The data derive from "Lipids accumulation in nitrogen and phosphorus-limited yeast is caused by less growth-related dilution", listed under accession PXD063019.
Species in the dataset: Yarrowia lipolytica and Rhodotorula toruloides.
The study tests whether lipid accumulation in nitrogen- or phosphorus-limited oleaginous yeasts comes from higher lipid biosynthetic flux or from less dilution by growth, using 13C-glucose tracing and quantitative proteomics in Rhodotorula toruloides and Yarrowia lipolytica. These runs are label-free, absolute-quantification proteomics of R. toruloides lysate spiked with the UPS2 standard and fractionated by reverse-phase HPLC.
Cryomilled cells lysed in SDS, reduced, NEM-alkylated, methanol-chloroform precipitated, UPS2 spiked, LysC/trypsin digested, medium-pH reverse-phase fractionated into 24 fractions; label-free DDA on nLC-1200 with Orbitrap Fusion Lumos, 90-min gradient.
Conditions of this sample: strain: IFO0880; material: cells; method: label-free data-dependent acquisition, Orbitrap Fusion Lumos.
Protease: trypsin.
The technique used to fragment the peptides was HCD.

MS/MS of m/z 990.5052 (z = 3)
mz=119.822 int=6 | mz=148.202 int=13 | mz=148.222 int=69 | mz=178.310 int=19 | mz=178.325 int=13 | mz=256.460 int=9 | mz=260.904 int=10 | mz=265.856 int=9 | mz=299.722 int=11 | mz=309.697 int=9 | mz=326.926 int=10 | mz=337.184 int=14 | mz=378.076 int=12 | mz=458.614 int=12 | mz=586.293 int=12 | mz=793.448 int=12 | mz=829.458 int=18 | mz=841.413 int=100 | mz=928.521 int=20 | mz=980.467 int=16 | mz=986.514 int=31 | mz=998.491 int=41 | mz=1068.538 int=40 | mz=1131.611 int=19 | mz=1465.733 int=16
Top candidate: QPAATAASTAQPPAAVAGGPSVGAVPGTPGQER (60%)
Observed mass: 2968.494 Da
Identified fragments: 337.18: int. PPAA, 586.29: y5+, 841.41: y8+, 986.51: y22++, 998.49: b11+, 1068.54: y11+, 1465.73: y16+